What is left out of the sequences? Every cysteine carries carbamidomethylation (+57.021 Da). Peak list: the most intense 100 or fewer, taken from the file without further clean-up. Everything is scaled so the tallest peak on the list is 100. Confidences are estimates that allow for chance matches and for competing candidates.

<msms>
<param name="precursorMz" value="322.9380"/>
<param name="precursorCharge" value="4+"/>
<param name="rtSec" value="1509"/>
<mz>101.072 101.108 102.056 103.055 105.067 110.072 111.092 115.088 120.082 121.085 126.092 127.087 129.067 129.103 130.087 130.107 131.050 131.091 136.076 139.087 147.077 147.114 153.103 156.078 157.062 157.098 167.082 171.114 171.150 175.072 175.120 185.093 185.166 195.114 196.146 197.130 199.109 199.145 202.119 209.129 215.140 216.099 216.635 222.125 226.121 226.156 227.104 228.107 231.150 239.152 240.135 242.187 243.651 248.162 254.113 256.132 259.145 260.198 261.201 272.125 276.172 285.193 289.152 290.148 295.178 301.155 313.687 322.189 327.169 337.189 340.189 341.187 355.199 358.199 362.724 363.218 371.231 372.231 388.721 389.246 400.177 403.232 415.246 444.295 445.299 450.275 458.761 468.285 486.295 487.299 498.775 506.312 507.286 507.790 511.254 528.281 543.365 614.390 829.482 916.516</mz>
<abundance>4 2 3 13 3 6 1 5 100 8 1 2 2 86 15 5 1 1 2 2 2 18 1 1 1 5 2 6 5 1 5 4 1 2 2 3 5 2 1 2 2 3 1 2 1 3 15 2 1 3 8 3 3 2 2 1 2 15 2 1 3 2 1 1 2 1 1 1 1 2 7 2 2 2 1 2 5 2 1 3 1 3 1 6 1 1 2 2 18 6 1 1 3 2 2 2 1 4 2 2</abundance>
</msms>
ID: FKPSSQKPELK
Chance of being right: 0.99
Mods: none
Elemental formula: C59H97N15O17
Calculated mass: 1287.7187 Da
Precursor error: +3.3 ppm
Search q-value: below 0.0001
Species: Candida albicans
Measured neutral mass: 1287.723 Da
Residues whose order the peaks leave open: F1-K2, S5-Q6
Ions assigned: 101.072: immonium Q, 101.108: immonium K, 102.056: immonium E, 120.082: immonium F, 121.085: immonium F M+1, 129.103: y(1)-18, 130.087: y(1)-17, 130.107: y(1)-18 M+1, 131.091: y(1)-17 M+1, 147.077: internal-SS-28, 147.114: y(1), 157.062: internal-SS-18, 157.098: internal-PS-28, 167.082: internal-PS-18, 175.072: internal-SS, 185.093: internal-PS, 199.109: internal-PE-28, 216.099: internal-SQ, 226.156: internal-KP, 227.104: internal-PE, 228.107: internal-PE M+1, 242.187: y(2)-18, 243.651: y(4)^2, 254.113: internal-PSS-18, 259.145: b(2)-17, 260.198: y(2), 261.201: y(2) M+1, 272.125: internal-PSS, 276.172: b(2), 337.189: internal-KPE-18, 340.189: internal-PEL, 355.199: internal-KPE, 362.724: y(6)-18^2, 363.218: y(6)-17^2, 371.231: y(3)-18, 372.231: y(3)-18 M+1, 389.246: y(3), 415.246: y(7)^2, 458.761: y(8)^2, 468.285: y(4)-18, 486.295: y(4), 487.299: y(4) M+1, 498.775: y(9)-17^2, 507.286: y(9)^2, 507.790: y(9)^2 M+1, 528.281: internal-PSSQK, 614.390: y(5), 829.482: y(7), 916.516: y(8)

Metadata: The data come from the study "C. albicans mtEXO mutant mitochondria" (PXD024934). Organism of origin: Candida albicans. The sample: material: isolated mitochondria; extract: FASP trypsin digest. The digestion used trypsin. Spectra were recorded on LTQ Orbitrap Elite using HCD fragmentation.